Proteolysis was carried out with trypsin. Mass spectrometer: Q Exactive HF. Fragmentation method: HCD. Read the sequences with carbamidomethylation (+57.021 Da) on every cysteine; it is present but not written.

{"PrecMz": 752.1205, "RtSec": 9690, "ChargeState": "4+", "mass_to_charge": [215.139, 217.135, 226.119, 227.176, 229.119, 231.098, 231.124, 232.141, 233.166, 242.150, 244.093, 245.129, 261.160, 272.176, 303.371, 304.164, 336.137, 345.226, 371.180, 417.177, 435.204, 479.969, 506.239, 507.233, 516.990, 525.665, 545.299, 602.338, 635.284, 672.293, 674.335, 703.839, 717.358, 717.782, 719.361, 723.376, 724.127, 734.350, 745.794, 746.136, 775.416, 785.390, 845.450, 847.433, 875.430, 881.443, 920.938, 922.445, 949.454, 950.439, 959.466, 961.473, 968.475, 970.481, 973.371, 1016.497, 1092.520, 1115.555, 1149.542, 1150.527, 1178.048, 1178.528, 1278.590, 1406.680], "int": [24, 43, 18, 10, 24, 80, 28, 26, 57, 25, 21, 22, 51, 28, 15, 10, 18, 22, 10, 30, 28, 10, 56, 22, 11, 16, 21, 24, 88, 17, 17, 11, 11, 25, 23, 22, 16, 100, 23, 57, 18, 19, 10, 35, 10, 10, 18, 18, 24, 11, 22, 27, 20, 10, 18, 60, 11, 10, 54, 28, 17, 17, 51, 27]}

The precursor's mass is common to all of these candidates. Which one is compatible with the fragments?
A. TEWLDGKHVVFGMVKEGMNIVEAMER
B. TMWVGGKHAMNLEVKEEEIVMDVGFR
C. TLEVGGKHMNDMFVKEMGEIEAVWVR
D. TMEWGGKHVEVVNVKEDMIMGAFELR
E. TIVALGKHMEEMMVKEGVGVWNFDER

The answer is A, TEWLDGKHVVFGMVKEGMNIVEAMER. Count the b and y ions that match: 16 for A, 1 for B, 2 for C, 1 for D and 2 for E.

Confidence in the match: 99%
Peaks accounted for: 304.164 y2+ | 435.204 y3+ | 506.239 y4+ | 635.284 y5+ | 734.350 y6+ | 847.433 y7+ | 961.473 y8+ | 1092.520 y9+ | 1149.542 y10+ | 1278.590 y11+ | 1406.680 y12+ | 703.839 y12++ | 920.938 y16++ | 970.481 y17++ | 231.098 b2+ | 417.177 b3+ | 949.454 b8-H2O+ | 950.439 b8-NH3+ | 336.137 int FGM